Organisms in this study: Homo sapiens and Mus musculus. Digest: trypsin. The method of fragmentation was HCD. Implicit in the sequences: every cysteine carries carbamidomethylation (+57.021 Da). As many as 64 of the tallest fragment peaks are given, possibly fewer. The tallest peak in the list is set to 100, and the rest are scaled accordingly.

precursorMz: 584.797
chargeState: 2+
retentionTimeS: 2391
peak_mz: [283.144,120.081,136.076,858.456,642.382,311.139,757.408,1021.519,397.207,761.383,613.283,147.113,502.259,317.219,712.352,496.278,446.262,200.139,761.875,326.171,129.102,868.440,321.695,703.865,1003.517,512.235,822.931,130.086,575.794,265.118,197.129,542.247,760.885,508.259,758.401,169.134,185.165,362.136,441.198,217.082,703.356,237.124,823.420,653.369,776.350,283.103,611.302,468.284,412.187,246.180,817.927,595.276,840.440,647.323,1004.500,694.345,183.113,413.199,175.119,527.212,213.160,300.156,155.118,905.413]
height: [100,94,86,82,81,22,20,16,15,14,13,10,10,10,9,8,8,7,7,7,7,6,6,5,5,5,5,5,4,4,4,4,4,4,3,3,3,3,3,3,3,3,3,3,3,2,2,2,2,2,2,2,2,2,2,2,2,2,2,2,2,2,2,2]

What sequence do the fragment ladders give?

The precursor has m/z 584.797 and charge 2+, which gives a neutral mass of 1167.579 Da.

Series: y; read from: C-terminus; start: water plus a proton (19.018):
y1 147.113: +128.095 = K
y2 246.180: +99.067 = V
y3 317.219: +71.039 = A
y4 446.262: +129.043 = E
y6 642.382: +196.120 = a gap (could be P + V, in either order)
y7 757.408: +115.026 = D
y8 858.456: +101.048 = T
y9 1021.519: +163.063 = Y
Between the last y ion and the whole peptide (MH+): 147.07 = F

The b-ion series, read from the N-terminus, with a start of 1.007 (one proton):
b2 311.139: +310.132 = a gap (could be F + Y, in either order)
b3 412.187: +101.048 = T
b4 527.212: +115.025 = D

Together the steps give FYTD[gap 196.120]EAVK, with each open stretch written as its mass.

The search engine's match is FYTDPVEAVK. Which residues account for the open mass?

196.120 Da is PV, whose residues add up to 196.121.
Whole peptide: calculated 1167.581 Da, measured 1167.579.

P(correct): 99%
Explained peaks: 147.11 -> y1, 246.18 -> y2, 317.22 -> y3, 446.26 -> y4, 642.38 -> y6, 321.70 -> y6^2+, 757.41 -> y7, 858.46 -> y8, 1021.52 -> y9, 311.14 -> b2, 412.19 -> b3, 527.21 -> b4, 129.10 -> y1-H2O, 130.09 -> y1-NH3, 840.44 -> y8-H2O, 1003.52 -> y9-H2O, 1004.50 -> y9-NH3, 502.26 -> y9-H2O^2+, 283.14 -> a2, 575.79 -> prec-H2O^2+, 169.13 -> PV-CO internal, 197.13 -> PV internal, 217.08 -> TD internal, 237.12 -> YT-CO internal, 265.12 -> YT internal, 300.16 -> VEA internal, 326.17 -> PVE internal, 397.21 -> PVEA internal, 441.20 -> DPVE internal, 496.28 -> PVEAV internal, 120.08 -> Imm-F, 136.08 -> Imm-Y